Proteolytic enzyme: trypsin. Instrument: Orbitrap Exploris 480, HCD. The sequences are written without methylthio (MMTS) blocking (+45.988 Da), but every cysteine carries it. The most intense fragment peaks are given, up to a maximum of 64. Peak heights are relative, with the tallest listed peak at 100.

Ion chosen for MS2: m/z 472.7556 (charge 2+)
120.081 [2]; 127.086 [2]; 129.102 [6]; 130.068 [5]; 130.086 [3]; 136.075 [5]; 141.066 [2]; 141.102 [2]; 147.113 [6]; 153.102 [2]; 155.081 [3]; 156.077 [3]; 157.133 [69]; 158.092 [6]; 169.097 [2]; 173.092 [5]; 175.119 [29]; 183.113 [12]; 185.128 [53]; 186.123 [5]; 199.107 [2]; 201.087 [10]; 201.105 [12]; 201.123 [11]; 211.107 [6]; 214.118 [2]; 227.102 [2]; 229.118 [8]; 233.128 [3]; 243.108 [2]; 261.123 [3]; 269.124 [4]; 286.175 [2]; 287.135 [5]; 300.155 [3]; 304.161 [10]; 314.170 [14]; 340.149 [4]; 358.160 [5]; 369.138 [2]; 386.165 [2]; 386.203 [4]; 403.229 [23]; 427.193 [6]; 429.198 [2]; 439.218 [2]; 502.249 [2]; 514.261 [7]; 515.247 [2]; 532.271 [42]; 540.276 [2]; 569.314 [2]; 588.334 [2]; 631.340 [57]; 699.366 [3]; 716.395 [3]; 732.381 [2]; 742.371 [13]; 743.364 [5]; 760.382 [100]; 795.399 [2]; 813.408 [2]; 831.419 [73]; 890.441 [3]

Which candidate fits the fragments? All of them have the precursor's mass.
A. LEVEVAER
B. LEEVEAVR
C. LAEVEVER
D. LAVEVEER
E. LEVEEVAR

Option C, LAEVEVER.

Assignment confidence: 99%
Peak labels: 157.133 a2, 158.092 y1-NH3, 173.092 int AE-CO, 175.119 y1, 185.128 b2, 201.087 int AE, 201.123 int EV-CO, 211.107 int EV-H2O, 229.118 int EV, 286.175 a3, 287.135 y2-NH3, 300.155 int AEV, 304.161 y2, 314.170 b3, 340.149 int EVE-H2O, 358.160 int EVE, 386.203 y3-NH3, 403.229 y3, 429.198 int AEVE, 514.261 y4-H2O, 515.247 y4-NH3, 532.271 y4, 631.340 y5, 742.371 y6-H2O, 760.382 y6, 813.408 y7-H2O, 831.419 y7